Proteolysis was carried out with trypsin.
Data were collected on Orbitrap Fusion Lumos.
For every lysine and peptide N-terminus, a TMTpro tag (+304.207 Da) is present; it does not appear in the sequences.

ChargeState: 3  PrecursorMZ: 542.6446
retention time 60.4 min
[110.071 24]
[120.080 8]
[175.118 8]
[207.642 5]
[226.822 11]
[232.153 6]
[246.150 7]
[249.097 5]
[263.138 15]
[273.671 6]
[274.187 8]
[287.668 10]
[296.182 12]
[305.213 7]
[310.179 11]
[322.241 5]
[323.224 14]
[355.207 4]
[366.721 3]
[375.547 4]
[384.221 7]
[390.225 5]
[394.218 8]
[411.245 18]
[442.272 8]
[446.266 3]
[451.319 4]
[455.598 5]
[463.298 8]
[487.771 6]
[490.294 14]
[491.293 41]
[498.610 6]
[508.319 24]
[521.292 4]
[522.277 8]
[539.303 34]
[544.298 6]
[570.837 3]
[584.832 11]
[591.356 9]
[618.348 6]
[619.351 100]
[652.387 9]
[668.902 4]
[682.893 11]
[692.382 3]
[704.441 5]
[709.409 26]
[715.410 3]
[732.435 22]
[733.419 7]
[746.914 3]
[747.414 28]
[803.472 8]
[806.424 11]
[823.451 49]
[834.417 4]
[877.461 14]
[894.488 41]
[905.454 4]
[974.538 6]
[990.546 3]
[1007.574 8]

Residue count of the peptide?
The peptide is 11 residues long.

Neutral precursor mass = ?
First m/z − 1.00728, then × 3: 1624.912 Da.

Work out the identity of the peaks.
110.071: imm(H) | 175.118: y1 | 274.187: y2 | 305.213: whole tag | 355.207: y6++ | 394.218: y3-NH3 | 411.245: y3 | 463.298: a1 | 491.293: b1 | 521.292: y4-H2O | 522.277: y4-NH3 | 539.303: y4 | 591.356: a2 | 619.351: b2 | 652.387: y5 | 692.382: y6-NH3 | 704.441: a3 | 709.409: y6 | 715.410: b3-NH3 | 732.435: b3 | 803.472: b4 | 806.424: y7-NH3 | 823.451: y7 | 877.461: y8-NH3 | 894.488: y8 | 974.538: b6 | 990.546: y9-NH3 | 1007.574: y9

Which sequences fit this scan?
WQIANGIQHVR
Estimated confidence: 99%
Competing matches: none found

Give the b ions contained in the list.
b1, b2, b3, b4 and b6.

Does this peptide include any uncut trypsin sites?
It has none.

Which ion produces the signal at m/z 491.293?
It is b1 at m/z 491.293: the first residue (W), charge 1+.